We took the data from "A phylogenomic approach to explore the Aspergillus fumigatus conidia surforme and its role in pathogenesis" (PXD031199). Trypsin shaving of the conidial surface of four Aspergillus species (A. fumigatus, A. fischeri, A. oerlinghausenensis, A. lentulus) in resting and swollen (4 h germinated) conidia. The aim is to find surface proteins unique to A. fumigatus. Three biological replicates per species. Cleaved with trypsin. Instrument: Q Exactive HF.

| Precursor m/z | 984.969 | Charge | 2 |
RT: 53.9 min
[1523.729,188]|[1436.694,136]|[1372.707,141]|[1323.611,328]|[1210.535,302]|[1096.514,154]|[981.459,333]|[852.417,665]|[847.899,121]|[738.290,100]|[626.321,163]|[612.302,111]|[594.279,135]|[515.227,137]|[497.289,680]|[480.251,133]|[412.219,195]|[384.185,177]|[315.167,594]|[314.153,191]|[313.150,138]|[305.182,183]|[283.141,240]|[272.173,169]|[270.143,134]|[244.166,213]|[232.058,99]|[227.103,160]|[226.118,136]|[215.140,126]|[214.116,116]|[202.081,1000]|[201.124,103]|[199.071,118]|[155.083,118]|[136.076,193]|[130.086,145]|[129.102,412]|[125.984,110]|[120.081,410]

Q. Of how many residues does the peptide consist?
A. 17 residues in total.

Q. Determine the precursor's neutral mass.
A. 1967.923 Da, the result of (m/z minus 1.00728) times 2.

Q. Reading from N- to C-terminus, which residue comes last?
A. The residue is arginine (R).

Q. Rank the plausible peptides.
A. SNIMSILNDEPEEPQPR
Confidence in the match: secure
Other contenders: none in contention

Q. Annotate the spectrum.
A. y2 272.173 | y5 626.321 | y7 852.417 | y8 981.459 | y10 1210.535 | y11 1323.611 | y12 1436.694 | y13 1523.729 | b2 202.081 | b3 315.167 | y4-NH3 480.251 | b5-H2O 515.227 | int(SI) 201.124 | int(PQ) 226.118 | int(EP) 227.103

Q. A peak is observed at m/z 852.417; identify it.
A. Identity of m/z 852.417: y7 - the last 7 residues (PEEPQPR), charge 1+.

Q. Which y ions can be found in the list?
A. y2, y5, y7, y8, y10, y11, y12 and y13.

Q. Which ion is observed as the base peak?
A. m/z: 202.081 | Ion: b2 | Description: the first 2 residues (SN), charge 1+